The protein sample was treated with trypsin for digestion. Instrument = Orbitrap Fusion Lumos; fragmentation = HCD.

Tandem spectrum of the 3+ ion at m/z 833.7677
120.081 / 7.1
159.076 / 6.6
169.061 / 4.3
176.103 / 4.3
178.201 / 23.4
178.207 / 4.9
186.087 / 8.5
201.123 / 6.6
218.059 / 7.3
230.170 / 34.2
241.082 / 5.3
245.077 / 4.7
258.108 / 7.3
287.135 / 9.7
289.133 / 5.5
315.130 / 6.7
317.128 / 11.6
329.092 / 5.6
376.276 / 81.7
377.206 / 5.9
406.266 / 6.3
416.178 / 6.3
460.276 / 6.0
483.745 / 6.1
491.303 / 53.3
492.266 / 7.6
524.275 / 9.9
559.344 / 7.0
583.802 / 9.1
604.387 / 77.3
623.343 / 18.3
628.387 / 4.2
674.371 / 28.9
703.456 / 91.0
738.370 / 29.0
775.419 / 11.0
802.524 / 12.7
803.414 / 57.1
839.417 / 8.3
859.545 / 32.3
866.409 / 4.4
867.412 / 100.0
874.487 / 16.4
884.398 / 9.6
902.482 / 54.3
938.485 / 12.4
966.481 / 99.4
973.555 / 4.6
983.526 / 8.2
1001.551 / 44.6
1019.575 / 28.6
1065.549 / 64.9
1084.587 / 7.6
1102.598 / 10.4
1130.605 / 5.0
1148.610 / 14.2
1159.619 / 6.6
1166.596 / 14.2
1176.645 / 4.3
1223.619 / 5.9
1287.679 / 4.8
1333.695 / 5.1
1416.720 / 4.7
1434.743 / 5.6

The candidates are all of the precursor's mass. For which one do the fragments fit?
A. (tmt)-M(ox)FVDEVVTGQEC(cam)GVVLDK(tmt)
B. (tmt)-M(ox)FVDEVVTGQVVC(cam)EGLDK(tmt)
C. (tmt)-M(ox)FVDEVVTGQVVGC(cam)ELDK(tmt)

Answer: A
Tally of matched b and y ions: 19 for A, 15 for B and 15 for C.

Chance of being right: 99%
Peak annotations:
  867.412 b5
  966.481 b6
  703.456 y4
  376.276 y1
  604.387 y3
  1065.549 b7
  803.414 b5-CH4SO
  902.482 b6-CH4SO
  491.303 y2
  1001.551 b7-CH4SO
  230.170 cleaved tag
  859.545 y6
  738.370 b4
  674.371 b4-CH4SO
  1019.575 y7
  623.343 b3
  1148.610 y8
  1166.596 b8
  802.524 y5
  938.485 a6
  317.128 internal-C(cam)GV
  1102.598 b8-CH4SO
  524.275 b2
  287.135 internal-TGQ
  186.087 internal-GQ
  839.417 a5
  218.059 internal-C(cam)G
  258.108 internal-QE
  120.081 immonium F
  559.344 b3-CH4SO
  315.130 internal-GQE
  159.076 internal-TG
  1159.619 b9-CH4SO
  201.123 internal-VT
  416.178 internal-TGQE
  460.276 b2-CH4SO
  1223.619 b9
  377.206 b1
  1434.743 y11
  1333.695 y10
  1130.605 y8-H2O
  1287.679 b10-CH4SO
  1416.720 b11-CH4SO
  245.077 internal-DE